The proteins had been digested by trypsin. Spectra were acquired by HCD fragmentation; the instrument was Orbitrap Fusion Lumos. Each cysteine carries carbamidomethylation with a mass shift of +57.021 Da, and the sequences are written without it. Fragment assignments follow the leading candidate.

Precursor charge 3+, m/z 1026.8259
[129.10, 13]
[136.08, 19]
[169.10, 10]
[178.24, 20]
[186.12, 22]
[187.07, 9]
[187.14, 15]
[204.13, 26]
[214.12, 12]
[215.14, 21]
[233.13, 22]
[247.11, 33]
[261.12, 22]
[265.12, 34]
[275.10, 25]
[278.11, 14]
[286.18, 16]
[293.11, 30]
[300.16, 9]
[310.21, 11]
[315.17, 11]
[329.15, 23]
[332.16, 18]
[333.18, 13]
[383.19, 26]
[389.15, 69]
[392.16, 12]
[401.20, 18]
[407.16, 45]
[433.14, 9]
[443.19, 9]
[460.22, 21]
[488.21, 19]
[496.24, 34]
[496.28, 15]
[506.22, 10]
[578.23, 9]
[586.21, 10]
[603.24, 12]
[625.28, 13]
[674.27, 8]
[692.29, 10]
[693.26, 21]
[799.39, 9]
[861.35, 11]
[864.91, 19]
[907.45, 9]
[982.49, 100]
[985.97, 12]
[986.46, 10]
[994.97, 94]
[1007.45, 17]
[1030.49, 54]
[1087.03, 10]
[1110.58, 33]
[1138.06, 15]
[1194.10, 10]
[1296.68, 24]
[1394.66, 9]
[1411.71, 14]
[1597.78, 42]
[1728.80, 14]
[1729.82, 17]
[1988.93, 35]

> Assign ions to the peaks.
- y2, 204.13
- y3, 333.18
- y4, 496.24
- y5, 625.28
- y8, 982.49
- y9, 1110.58
- y11, 1296.68
- y12, 1411.71
- y14, 1597.78
- y14(2+), 799.39
- y15, 1728.80
- y15(2+), 864.91
- y17, 1988.93
- y17(2+), 994.97
- y18(2+), 1030.49
- y19(2+), 1087.03
- y21(2+), 1194.10
- b2, 293.11
- b3, 407.16
- b4, 506.22
- b6, 692.29
- y1-H2O, 129.10
- y2-H2O, 186.12
- y3-H2O, 315.17
- y17-NH3(2+), 986.46
- b2-H2O, 275.10
- b3-H2O, 389.15
- b4-H2O, 488.21
- b5-H2O, 603.24
- b6-H2O, 674.27
- a2, 265.12
- int. AP, 169.10
- int. DA, 187.07
- int. LT-CO, 187.14
- int. NV, 214.12
- int. LT, 215.14
- int. PY-CO, 233.13
- int. PY, 261.12
- int. YN, 278.11
- int. ALT, 286.18
- int. DAL, 300.16
- int. NVD, 329.15
- int. APY, 332.16
- int. PYM, 392.16
- int. DALT, 401.20
- int. MGED, 433.14
- int. PYMGE, 578.23
- int. PYMGED, 693.26
- immonium Y, 136.08
- y15 M+1, 1729.82

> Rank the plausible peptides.
EYNVDALTIAPYMGEDSVKPFLEYEGK [0.99]